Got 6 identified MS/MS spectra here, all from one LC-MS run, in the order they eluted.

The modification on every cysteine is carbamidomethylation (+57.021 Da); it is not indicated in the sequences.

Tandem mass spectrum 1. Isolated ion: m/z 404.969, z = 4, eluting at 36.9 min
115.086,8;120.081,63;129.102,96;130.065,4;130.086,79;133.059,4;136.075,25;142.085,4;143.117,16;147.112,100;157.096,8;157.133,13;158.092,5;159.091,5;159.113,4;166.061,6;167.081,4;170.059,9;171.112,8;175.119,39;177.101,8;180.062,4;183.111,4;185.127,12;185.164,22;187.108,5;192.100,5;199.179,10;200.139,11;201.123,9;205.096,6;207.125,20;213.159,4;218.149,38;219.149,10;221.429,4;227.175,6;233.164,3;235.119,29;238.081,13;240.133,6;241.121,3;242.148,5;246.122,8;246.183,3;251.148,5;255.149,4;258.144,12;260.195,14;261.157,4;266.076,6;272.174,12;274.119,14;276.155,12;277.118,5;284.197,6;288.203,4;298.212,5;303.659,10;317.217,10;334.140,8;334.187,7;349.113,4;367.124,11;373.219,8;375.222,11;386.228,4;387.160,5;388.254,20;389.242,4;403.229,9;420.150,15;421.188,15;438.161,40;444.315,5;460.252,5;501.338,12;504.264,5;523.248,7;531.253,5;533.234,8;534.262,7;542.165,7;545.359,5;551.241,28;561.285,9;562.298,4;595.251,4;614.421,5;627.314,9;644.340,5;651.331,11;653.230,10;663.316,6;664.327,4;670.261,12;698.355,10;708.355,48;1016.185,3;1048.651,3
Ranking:
1. KCEHDPHVLLAVAK - 98%
Mods: only the fixed ones
Formula: C71H117N21O20S
Theoretical neutral mass: 1615.8504 Da
Protein's organism: Homo sapiens
Peak annotations:
147.112	y1
218.149	y2
317.217	y3
159.113	y3^2
388.254	y4
501.338	y5
614.421	y6
670.261	b5
129.102	y1-18
130.086	y1-17
200.139	y2-18
201.123	y2-17
653.230	b5-17
242.148	internal AVA
284.197	internal LAV
298.212	internal LLA
334.187	internal PHV
542.165	internal CEHD
Looks chimeric with: VGFEVEK (2+), giving b2 157.096, y2 276.155, y3 375.222, y4 504.264, y5 651.331, y6 708.355

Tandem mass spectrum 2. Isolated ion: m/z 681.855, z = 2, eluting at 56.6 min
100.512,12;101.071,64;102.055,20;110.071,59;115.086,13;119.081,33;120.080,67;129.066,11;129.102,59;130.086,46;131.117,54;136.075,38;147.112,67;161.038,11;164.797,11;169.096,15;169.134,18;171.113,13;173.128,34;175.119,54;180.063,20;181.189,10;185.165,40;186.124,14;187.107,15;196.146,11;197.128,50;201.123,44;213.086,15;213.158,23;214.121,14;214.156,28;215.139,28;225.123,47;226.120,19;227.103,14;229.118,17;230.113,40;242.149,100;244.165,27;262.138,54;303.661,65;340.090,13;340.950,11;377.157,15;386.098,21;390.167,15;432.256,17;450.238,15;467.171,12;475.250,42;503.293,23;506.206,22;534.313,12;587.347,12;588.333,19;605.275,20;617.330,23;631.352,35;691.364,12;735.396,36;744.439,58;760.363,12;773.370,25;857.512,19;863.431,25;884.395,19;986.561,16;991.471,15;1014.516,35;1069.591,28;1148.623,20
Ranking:
1. TQM[+15.9949]ELLQAGLSR - 90%
Mods: oxidation on M3
Formula: C56H99N17O20S
Theoretical neutral mass: 1361.6973 Da
Protein's organism: Homo sapiens
Peak annotations:
175.119	y1
432.256	y4
503.293	y5
631.352	y6
744.439	y7
857.512	y8
986.561	y9
230.113	b2
1069.591	y10-64
213.086	b2-17
101.071	imm Q
102.055	imm E

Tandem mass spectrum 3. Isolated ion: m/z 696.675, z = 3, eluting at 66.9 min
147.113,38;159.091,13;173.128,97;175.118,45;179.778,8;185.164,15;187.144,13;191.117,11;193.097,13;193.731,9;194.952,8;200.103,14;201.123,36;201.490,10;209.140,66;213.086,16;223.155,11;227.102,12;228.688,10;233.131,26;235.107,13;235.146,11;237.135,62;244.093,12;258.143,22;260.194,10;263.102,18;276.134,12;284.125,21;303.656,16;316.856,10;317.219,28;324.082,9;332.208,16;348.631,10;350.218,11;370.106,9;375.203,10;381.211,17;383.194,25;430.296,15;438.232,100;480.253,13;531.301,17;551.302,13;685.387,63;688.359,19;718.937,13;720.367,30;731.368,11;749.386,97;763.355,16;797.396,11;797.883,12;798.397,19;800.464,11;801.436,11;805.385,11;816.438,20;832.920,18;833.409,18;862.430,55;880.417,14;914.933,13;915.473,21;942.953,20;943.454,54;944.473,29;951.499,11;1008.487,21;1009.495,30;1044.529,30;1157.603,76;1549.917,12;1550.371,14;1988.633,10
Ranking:
1. YSTKPDAVFAGAMPTM[+15.9949]ASVK - 90%
Mods: oxidation on M16
Formula: C92H146N22O29S2
Theoretical neutral mass: 2087.0067 Da
Protein's organism: Homo sapiens
Peak annotations:
147.113	y1
749.386	y7
375.203	y7^2
880.417	y8
1008.487	y10
480.253	b4
763.355	b7
862.430	b8
1009.495	b9
685.387	y7-64
731.368	y7-18

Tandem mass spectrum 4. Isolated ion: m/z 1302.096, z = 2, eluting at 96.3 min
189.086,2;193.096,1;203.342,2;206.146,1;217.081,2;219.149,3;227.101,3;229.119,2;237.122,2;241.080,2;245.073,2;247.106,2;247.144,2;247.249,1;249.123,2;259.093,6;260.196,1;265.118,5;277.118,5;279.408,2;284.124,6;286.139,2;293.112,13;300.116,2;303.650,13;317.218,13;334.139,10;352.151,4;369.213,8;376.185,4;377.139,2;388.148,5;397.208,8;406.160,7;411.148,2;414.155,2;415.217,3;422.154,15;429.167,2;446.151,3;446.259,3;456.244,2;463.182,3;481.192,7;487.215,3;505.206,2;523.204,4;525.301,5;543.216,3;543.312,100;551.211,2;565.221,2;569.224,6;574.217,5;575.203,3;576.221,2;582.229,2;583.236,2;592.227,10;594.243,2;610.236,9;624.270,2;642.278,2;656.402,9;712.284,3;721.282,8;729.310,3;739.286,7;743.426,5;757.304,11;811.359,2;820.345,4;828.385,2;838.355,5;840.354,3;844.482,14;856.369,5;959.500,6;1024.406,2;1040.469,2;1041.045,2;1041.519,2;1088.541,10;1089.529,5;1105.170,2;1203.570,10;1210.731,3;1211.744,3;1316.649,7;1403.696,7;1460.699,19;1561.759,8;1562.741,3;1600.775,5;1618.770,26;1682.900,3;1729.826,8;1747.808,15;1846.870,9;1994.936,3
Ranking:
1. STYEEFVEGTGSLDEDTSLPEGLK - 99%
Mods: none
Formula: C112H171N25O46
Theoretical neutral mass: 2602.1810 Da
Protein's organism: Homo sapiens
Peak annotations:
260.196	y2
317.218	y3
446.259	y4
543.312	y5
656.402	y6
743.426	y7
844.482	y8
959.500	y9
1088.541	y10
1203.570	y11
1316.649	y12
1403.696	y13
1460.699	y14
1561.759	y15
1618.770	y16
1747.808	y17
1846.870	y18
189.086	b2
352.151	b3
481.192	b4
610.236	b5
757.304	b6
856.369	b7
525.301	y5-18
1600.775	y16-18
1729.826	y17-18
334.139	b3-18
463.182	b4-18
592.227	b5-18
739.286	b6-18
838.355	b7-18
1024.406	b9-18
729.310	a6
217.081	internal DT
219.149	internal FV-28
227.101	internal PE
229.119	internal VE
237.122	internal TY-28
241.080	internal EE-18
245.073	internal DE
247.106	internal TY-18
247.144	internal FV
249.123	internal EF-28
259.093	internal EE
265.118	internal TY
277.118	internal EF
284.124	internal PEG
286.139	internal VEG
293.112	internal YE
376.185	internal EFV
388.148	internal EEF-18
397.208	internal LPEG
406.160	internal EEF
422.154	internal YEE
523.204	internal TYEE
569.224	internal YEEF

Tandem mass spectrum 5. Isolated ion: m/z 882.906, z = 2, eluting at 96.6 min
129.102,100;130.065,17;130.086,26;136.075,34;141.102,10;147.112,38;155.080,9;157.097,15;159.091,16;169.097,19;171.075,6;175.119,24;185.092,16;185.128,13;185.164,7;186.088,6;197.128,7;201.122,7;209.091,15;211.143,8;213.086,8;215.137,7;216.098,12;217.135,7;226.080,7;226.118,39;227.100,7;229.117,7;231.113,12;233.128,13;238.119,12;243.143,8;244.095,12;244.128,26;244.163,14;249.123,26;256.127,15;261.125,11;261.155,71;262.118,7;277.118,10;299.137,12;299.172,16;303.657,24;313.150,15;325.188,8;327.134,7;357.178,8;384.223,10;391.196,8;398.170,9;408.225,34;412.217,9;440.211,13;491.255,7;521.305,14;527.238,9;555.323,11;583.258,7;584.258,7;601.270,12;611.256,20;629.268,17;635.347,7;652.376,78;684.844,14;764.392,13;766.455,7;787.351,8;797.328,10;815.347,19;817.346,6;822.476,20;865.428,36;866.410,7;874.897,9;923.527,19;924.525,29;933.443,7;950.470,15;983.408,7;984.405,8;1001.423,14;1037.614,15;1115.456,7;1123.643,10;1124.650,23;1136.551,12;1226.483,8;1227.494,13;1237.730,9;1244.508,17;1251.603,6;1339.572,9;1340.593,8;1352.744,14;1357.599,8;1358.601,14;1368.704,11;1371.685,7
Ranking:
1. EFTNHWWNELFNK - 99%
Mods: none
Formula: C84H109N21O22
Theoretical neutral mass: 1763.8056 Da
Protein's organism: Homo sapiens
Peak annotations:
147.112	y1
261.155	y2
408.225	y3
521.305	y4
764.392	y6
950.470	y7
1136.551	y8
277.118	b2
629.268	b5
815.347	b6
1001.423	b7
1115.456	b8
1244.508	b9
1357.599	b10
129.102	y1-18
130.086	y1-17
243.143	y2-18
244.128	y2-17
391.196	y3-17
933.443	y7-17
611.256	b5-18
797.328	b6-18
983.408	b7-18
984.405	b7-17
1227.494	b9-17
1339.572	b10-18
249.123	a2
601.270	a5
787.351	a6
357.178	internal NEL
159.091	imm W

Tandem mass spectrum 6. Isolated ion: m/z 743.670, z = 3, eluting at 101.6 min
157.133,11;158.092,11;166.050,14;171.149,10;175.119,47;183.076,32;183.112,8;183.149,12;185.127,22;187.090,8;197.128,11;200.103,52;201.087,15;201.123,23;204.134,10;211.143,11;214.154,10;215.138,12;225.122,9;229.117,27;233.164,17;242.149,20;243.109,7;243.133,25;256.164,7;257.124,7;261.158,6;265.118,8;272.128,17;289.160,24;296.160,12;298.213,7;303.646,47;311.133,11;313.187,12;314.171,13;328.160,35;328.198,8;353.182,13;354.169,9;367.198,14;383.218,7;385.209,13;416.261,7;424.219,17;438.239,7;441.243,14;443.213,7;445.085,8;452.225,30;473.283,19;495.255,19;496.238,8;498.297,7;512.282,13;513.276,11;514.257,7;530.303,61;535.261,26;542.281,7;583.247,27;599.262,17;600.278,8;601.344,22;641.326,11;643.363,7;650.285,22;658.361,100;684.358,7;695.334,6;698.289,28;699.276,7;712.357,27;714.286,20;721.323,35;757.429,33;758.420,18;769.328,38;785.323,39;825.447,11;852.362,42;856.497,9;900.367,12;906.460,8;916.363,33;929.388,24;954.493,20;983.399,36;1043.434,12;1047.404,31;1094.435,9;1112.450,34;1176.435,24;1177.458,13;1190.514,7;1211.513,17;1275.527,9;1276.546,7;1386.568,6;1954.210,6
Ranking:
1. AQQLAAELEVEMMADM[+15.9949]YNR - 95%
Mods: oxidation on M16
Formula: C92H149N25O33S3
Theoretical neutral mass: 2227.9912 Da
Protein's organism: Homo sapiens
Peak annotations:
175.119	y1
289.160	y2
452.225	y3
599.262	y4
714.286	y5
785.323	y6
916.363	y7
1047.404	y8
1176.435	y9
1275.527	y10
200.103	b2
328.160	b3
441.243	b4
512.282	b5
712.357	b7
825.447	b8
954.493	b9
158.092	y1-17
535.261	y4-64
650.285	y5-64
721.323	y6-64
852.362	y7-64
983.399	y8-64
1112.450	y9-64
1211.513	y10-64
1386.568	y11-18
183.076	b2-17
311.133	b3-17
424.219	b4-17
495.255	b5-17
695.334	b7-17
256.164	internal LAA
296.160	internal AEL-18
313.187	internal QLA
314.171	internal AEL
385.209	internal LAAE
443.213	internal AELE

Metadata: The study covers Caenorhabditis elegans and Homo sapiens. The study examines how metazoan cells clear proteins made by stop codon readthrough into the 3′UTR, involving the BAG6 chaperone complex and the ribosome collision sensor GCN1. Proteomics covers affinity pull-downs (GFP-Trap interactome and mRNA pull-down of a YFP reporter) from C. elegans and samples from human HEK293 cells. Digestion: trypsin. The mass spectrometer used was Q Exactive HF, with HCD as the fragmentation method.